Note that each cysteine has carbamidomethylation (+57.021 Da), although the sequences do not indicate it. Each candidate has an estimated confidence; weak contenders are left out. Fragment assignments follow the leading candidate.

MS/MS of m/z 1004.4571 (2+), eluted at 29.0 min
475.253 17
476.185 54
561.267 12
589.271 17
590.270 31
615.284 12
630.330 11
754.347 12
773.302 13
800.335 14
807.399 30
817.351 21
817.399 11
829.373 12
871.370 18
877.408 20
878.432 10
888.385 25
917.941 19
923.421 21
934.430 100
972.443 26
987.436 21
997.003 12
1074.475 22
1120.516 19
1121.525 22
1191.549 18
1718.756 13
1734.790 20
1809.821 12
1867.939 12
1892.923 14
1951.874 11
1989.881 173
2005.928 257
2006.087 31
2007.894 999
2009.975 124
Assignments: y4 475.253 | y7 877.408 | y8 934.430 | y9 1120.516 | y10 1191.549 | y15 1734.790 | b4 476.185 | b5 589.271 | b7 817.351 | b8 888.385 | b9 1074.475 | b7-NH3 800.335 | b8-NH3 871.370 | prec 2007.894 | y9+i 1121.525
Peptide: (carb)-MVSDINNAWGCLEQAEK (leaning, 80%)

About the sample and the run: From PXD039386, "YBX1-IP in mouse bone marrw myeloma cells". The material is from Mus musculus. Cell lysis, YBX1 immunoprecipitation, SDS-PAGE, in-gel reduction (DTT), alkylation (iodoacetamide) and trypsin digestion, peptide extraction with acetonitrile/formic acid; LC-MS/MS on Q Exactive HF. Sample details: material: bone marrow myeloma cells; treatment: immunoprecipitation with anti-YBX1 antibody; extract: YBX1 immunoprecipitate, in-gel trypsin digest. The peptides result from digestion with trypsin. The peptide ions were fragmented by CID; the mass spectrometer was Q Exactive HF.